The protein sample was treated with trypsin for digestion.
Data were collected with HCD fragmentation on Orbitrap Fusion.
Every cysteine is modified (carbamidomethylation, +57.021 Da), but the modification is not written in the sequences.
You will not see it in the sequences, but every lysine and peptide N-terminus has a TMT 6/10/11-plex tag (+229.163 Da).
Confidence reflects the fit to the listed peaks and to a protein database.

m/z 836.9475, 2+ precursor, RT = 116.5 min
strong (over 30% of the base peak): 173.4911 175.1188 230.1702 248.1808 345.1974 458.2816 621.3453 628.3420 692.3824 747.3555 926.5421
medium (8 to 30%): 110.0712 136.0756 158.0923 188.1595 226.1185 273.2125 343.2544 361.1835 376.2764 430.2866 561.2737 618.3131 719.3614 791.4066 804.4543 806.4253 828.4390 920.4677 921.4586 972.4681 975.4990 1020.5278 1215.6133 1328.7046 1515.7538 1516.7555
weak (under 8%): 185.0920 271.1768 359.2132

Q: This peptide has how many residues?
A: 12 amino acid residues.

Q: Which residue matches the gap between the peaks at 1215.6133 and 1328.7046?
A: Gap of 113.0913 observed, consistent with residue mass 113.0841 for leucine or isoleucine (L/I).

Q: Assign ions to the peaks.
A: y1 175.1188, y8 926.5421, y10 1215.6133, y11 1328.7046, b1 345.1974, b2 458.2816, b3 618.3131, b4 747.3555, b6 972.4681, y1-NH3 158.0923, y2-NH3 271.1768, a2 430.2866, a4 719.3614, precursor-NH3^2 828.4390, internal-PQ 226.1185, tag ion 230.1702

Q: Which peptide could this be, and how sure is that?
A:
  DICEPQVNSLLR, probability 0.99